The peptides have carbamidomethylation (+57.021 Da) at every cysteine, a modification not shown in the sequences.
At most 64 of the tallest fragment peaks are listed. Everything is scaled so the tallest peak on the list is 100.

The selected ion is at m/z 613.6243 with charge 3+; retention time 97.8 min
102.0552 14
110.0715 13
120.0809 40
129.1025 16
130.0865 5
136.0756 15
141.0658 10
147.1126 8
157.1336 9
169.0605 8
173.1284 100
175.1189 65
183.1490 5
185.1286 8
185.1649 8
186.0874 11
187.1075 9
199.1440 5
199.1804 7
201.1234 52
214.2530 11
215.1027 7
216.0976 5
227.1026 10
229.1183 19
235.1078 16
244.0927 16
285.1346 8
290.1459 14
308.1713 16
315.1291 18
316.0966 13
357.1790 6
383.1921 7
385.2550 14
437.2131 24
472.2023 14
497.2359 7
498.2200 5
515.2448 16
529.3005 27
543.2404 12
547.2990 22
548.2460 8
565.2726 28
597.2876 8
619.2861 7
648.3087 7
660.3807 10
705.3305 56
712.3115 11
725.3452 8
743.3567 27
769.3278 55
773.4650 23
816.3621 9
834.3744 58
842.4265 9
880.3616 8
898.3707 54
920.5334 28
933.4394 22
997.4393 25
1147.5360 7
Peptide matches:
* SLANELDVVEGM(ox)QFDR (prob. 0.99)
Modifications: oxidation on M12
Chemical formula: C77H123N21O29S
Monoisotopic mass: 1837.8516 Da
Share of listed intensity explained: 72%
Bond coverage: 11 of 15
Neutral mass: 1837.851 Da
Residues the ladder does not order: S1-L2, A3-E5, L6-D7
Fragment annotation: immonium E at 102.06, immonium F at 120.08, int(LA-CO) at 157.13, a2+ at 173.13, y1+ at 175.12, int(LA) at 185.13, int(AN) at 186.09, int(DV-CO) at 187.11, int(VV) at 199.14, b2+ at 201.12, int(DV) at 215.10, int(NE-CO) at 216.10, int(LD) at 229.12, int(NE) at 244.09, y2+ at 290.15, int(ANE) at 315.13, int(NEL) at 357.18, y3+ at 437.21, int(NELD) at 472.20, b5-H2O+ at 497.24, b5-NH3+ at 498.22, b5+ at 515.24, y4-NH3+ at 548.25, y4+ at 565.27, y5-CH4SO+ at 648.31, y6-CH4SO+ at 705.33, y5+ at 712.31, b7-H2O+ at 725.35, b7+ at 743.36, y6+ at 769.33, y7-CH4SO+ at 834.37, b8+ at 842.43, y7-H2O+ at 880.36, y7+ at 898.37, y8-CH4SO+ at 933.44, y8+ at 997.44, y10-CH4SO+ at 1147.54

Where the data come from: The peptides come from proteins digested with trypsin. The data come from Q Exactive HF.